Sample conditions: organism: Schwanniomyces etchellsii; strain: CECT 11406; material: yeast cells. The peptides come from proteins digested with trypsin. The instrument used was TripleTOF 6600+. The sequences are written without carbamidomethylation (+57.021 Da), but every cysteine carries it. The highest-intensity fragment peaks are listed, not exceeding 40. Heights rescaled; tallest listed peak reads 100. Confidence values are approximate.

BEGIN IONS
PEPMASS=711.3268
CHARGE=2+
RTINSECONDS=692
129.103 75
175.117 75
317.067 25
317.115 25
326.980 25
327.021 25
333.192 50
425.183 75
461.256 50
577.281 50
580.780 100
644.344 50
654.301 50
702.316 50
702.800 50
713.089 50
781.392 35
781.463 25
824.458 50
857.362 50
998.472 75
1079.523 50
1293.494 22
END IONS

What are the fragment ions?
175.117 → y1 +R
333.192 → y3 +SA
644.344 → y6 +PDV
781.392 → y7 +H
580.780 → y10^2+ +YSE
654.301 → y11^2+ +F
425.183 → b3 +NFY
857.362 → b7-H2O
702.316 → parent-H2O^2+
702.800 → parent-NH3^2+

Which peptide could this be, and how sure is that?
NFYSEHPDVSAR (secure, 99%)

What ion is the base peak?
The ion observed at m/z 580.780 is y10^2+. It represents the last 10 residues (YSEHPDVSAR), charge 2+.

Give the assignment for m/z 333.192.
The peak at m/z 333.192 is assigned to y3, which represents the last 3 residues (SAR), charge 1+.